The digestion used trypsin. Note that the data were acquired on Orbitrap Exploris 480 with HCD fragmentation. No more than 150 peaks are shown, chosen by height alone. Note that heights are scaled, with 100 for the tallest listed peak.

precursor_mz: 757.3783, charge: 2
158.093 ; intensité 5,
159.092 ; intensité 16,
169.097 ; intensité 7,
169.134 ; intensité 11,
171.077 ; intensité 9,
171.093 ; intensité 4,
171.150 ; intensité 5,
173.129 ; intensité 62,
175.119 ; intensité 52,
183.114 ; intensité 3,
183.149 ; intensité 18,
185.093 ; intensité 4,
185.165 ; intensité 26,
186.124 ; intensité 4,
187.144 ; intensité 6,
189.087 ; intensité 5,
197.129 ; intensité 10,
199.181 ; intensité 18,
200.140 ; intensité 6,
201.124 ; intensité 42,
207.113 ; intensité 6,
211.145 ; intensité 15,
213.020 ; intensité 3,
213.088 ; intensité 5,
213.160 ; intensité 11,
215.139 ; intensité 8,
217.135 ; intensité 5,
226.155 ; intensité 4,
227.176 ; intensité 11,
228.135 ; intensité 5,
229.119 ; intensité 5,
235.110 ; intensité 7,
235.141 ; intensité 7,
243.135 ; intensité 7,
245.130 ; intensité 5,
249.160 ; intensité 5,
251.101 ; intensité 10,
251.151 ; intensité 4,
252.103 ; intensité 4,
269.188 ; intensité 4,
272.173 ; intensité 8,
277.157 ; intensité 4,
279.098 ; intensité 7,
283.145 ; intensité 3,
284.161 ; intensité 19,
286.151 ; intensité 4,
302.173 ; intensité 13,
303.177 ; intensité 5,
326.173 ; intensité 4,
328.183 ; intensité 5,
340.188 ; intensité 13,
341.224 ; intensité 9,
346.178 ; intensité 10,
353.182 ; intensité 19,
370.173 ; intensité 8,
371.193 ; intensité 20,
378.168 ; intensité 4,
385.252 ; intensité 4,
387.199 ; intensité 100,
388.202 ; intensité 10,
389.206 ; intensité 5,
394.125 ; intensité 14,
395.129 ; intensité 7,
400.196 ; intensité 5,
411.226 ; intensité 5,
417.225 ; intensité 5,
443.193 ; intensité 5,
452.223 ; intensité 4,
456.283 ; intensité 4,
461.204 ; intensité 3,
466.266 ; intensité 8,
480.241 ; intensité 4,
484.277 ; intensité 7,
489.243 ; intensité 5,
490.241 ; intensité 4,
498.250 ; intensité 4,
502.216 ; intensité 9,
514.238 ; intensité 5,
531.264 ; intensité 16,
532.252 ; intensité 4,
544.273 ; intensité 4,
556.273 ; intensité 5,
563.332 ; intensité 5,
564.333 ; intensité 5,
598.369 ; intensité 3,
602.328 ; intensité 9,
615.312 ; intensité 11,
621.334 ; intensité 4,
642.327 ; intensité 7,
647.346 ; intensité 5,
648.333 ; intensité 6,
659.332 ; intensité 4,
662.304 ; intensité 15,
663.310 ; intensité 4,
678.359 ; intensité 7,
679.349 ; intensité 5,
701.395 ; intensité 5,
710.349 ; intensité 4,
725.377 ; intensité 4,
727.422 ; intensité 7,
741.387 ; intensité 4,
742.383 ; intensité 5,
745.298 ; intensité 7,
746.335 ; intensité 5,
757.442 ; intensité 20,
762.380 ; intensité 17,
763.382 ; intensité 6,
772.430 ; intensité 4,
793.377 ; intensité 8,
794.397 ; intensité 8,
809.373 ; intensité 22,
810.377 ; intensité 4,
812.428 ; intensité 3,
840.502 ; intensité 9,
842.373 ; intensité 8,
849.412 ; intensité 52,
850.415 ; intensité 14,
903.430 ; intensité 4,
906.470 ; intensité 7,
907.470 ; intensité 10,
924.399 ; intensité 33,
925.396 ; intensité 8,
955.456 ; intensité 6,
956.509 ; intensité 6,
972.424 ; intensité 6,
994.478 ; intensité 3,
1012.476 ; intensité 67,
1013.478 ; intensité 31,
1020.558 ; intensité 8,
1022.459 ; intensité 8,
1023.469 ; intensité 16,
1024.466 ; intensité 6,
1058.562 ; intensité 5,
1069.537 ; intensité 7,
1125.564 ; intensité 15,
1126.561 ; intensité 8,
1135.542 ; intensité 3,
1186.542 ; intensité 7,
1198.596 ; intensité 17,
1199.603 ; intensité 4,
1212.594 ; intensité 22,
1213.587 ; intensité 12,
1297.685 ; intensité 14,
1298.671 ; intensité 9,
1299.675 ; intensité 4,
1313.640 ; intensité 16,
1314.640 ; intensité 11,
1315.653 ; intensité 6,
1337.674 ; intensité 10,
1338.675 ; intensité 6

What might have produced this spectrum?
- SLTSLYSFIDPDR (99%)

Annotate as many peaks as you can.
175.119  y1+ +R
387.199  y3+ +PD
615.312  y5+ +ID
762.380  y6+ +F
849.412  y7+ +S
1012.476  y8+ +Y
1125.564  y9+ +L
1212.594  y10+ +S
1313.640  y11+ +T
201.124  b2+ +SL
302.173  b3+ +T
158.093  y1-NH3+
370.173  y3-NH3+
183.114  b2-H2O+
284.161  b3-H2O+
371.193  b4-H2O+
484.277  b5-H2O+
647.346  b6-H2O+
173.129  a2+
171.077  internal TS-H2O
185.093  internal DP-CO
187.144  internal LT-CO
189.087  internal TS
197.129  internal LT-H2O
207.113  internal SF-CO
213.088  internal DP
215.139  internal LT
229.119  internal ID
235.110  internal SF
249.160  internal LY-CO
251.101  internal YS
277.157  internal LY
326.173  internal IDP
252.103  internal YS isotope
388.202  y3+ isotope
389.206  y3+ 2nd isotope
763.382  y6+ isotope
850.415  y7+ isotope
1013.478  y8+ isotope
1126.561  y9+ isotope
1213.587  y10+ isotope
1314.640  y11+ isotope
1315.653  y11+ 2nd isotope
Probably co-isolated: LLNIKNDEEEPLEASFYVDFMNNQR/4 at m/z 757.87, with b2+ 227.176, y2+ 303.177, y4+ 531.264, y5+ 662.304, y6+ 809.373, y7+ 924.399, y8+ 1023.469, b10+ 1198.596